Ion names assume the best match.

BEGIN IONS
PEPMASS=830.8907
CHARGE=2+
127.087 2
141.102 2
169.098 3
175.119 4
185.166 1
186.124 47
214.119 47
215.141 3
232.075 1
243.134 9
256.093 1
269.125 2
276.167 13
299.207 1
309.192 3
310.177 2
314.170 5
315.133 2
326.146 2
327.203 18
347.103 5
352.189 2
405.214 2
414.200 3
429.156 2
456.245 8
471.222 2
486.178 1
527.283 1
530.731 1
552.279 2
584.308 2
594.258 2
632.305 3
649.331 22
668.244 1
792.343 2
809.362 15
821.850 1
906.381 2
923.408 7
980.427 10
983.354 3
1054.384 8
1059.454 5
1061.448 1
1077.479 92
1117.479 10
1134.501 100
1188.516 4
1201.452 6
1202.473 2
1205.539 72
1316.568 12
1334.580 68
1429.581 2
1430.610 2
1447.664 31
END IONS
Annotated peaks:
y1 +R: 175.119
y2 +T: 276.167
y3 +E: 405.214
y4 +F: 552.279
y5 +P: 649.331
y6 +C[+57.0215]: 809.362
y7 +N: 923.408
y8 +G: 980.427
y9 +P: 1077.479
y10 +G: 1134.501
y11 +A: 1205.539
y12 +E: 1334.580
y13 +I: 1447.664
b2 +NV: 214.119
b3 +I: 327.203
b4 +E: 456.245
b5 +A: 527.283
b6 +G: 584.308
y5-NH3: 632.305
y6-NH3: 792.343
y7-NH3: 906.381
y9-NH3^2+: 530.731
y10-NH3: 1117.479
y11-NH3: 1188.516
y12-H2O: 1316.568
b3-H2O: 309.192
b3-NH3: 310.177
a2: 186.124
a3: 299.207
int(IE-CO): 215.141
int(IE): 243.134
int(PGN): 269.125
int(IEA): 314.170
int(GPGN): 326.146
int(PGNC[+57.0215]): 429.156
Best candidate: NVIEAGPGNC[+57.0215]PFETR (prob. 99%)
Modified residues: carbamidomethylation on C10; Formula: C70H109N21O24S; Calculated monoisotopic mass: 1659.7675 Da; Precursor mass error: -0.4 ppm; Share of listed intensity explained: 91%; Bond coverage: 13 of 14; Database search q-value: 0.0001

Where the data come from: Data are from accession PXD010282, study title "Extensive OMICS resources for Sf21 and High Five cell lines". The study's record names Spodoptera frugiperda and Trichoplusia ni. Sample conditions: strain: High Five; material: cells; extract: tryptic peptides, high pH reversed-phase prefractionated; method: MaxQuant Andromeda peak list, HCD FTMS. Enzymatic digestion was performed using trypsin. Peaks come from MaxQuant's processed lists, in which most multiply charged fragments are given as 1+.